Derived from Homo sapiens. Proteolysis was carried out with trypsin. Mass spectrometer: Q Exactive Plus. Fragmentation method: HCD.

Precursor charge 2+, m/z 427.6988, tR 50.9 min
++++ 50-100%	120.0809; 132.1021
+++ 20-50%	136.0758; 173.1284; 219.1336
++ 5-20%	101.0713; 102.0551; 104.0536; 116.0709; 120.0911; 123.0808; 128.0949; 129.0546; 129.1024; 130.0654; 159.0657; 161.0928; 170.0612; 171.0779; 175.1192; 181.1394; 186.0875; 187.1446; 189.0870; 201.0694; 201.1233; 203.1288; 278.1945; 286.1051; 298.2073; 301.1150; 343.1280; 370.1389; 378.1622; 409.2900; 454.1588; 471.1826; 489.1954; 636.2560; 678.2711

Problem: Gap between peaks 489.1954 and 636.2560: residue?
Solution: The two peaks differ by 147.0606; this matches phenylalanine (F), residue mass 147.0684.

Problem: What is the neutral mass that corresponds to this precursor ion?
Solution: 853.383 Da, calculated as (m/z − 1.00728) × 2.

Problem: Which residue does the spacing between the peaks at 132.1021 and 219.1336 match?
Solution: The interval measures 87.0315 and matches serine (S), residue mass 87.0320.

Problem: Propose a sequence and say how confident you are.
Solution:
1. TSDGQFSL	0.98

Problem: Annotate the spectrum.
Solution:
101.0713  immonium Q
120.0809  immonium F
132.1021  y1
161.0928  a2
171.0779  b2-H2O
186.0875  int GQ
189.0870  b2
201.1233  y2-H2O
219.1336  y2
286.1051  b3-H2O
301.1150  int DGQ
343.1280  b4-H2O
471.1826  b5-H2O
489.1954  b5
636.2560  b6

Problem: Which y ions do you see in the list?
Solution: y1 and y2.

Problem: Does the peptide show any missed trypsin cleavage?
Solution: None present.

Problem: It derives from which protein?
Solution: Zinc finger protein 740 (ZNF740, Q8NDX6), residues 186 to 193.

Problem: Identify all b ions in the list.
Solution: b2, b5 and b6.